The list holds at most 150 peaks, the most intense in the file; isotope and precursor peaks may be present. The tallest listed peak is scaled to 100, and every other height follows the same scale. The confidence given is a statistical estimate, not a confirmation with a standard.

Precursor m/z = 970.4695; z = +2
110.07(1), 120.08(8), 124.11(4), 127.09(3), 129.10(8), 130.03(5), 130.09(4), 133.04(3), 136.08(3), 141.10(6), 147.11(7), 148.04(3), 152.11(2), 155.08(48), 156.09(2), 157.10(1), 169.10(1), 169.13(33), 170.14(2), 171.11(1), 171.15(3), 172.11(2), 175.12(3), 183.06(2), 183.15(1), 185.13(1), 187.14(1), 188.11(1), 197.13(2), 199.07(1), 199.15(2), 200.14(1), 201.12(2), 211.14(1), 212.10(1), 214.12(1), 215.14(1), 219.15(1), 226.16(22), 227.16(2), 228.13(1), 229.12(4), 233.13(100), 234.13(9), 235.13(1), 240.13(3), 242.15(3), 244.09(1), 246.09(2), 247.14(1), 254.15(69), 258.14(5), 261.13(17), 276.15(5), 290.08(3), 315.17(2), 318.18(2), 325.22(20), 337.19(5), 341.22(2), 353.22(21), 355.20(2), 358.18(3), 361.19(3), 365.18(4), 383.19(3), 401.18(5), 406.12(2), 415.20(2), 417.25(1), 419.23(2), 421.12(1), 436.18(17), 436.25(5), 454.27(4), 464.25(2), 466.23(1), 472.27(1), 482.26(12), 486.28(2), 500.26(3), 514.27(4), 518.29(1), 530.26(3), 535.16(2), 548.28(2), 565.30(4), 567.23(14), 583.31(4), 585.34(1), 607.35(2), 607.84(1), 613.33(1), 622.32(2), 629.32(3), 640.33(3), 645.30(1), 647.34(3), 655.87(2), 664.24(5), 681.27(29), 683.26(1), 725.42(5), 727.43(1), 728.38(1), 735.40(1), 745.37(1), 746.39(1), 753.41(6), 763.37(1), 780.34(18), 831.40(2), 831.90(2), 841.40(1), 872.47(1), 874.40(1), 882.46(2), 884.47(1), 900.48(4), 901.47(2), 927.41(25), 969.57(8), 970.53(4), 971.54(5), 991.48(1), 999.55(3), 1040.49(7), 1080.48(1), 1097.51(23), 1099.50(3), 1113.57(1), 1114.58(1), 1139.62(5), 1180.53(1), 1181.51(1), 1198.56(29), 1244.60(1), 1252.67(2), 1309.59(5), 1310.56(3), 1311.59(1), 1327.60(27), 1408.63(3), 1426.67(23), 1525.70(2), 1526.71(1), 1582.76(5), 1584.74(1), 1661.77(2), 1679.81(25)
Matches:
1) M(ox)IPGVVETGLFVNMC(cam)EK (99%)
Chemical formula: C84H138N20O26S3 | Calculated monoisotopic mass: 1938.9253 Da | Mass error: -0.5 ppm | Explained intensity: 70% | Cleavages seen: 15 of 16 | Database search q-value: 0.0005
Matched peaks: immonium F = 120.08; internal PG-28 = 127.09; y1-18 = 129.10; y1-17 = 130.09; immonium C(cam) = 133.04; y1 = 147.11; internal PG = 155.08; internal PG M+1 = 156.09; internal GV = 157.10; internal GL = 171.11; internal VV-28 = 171.15; internal IP-28 = 183.15; b2-64 = 197.13; internal VV = 199.15; internal VE-28 = 201.12; internal IP = 211.14; internal VN = 214.12; internal FV-28 = 219.15; internal VE = 229.12; a2 = 233.13; a2 M+1 = 234.13; internal NM = 246.09; internal FV = 247.14; internal PGV = 254.15; y2-18 = 258.14; b2 = 261.13; y2 = 276.15; internal C(cam)E = 290.08; internal GLF = 318.18; internal PGVV = 353.22; b3 = 358.18; internal FVN = 361.19; internal NMC(cam) = 406.12; b4 = 415.20; internal GLFV = 417.25; internal TGLF = 419.23; internal MC(cam)E = 421.12; y3 = 436.18; internal PGVVE = 482.26; a5 = 486.28; b5 = 514.27; internal NMC(cam)E = 535.16; y4 = 567.23; internal PGVVET = 583.31; y5-17 = 664.24; y5 = 681.27; y13^2 = 763.37; y6 = 780.34; y15-18^2 = 831.40; y7 = 927.41; y8 = 1040.49; y9-17 = 1080.48; y9 = 1097.51; y10 = 1198.56; y11-18 = 1309.59; y11-17 = 1310.56; y11 = 1327.60; y12 = 1426.67; y14 = 1582.76; y15 = 1679.81

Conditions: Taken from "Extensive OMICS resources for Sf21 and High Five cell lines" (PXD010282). The study covers Spodoptera frugiperda and Trichoplusia ni. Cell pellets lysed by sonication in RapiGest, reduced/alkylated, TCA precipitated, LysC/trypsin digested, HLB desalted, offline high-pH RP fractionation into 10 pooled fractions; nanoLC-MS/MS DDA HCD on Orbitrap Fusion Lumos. Experimental condition: strain: Sf21; material: cells; extract: tryptic peptides, high pH reversed-phase prefractionated; method: MaxQuant Andromeda peak list, HCD FTMS. Proteins were subjected to digestion with trypsin. Peaks come from MaxQuant's processed lists, in which most multiply charged fragments are given as 1+.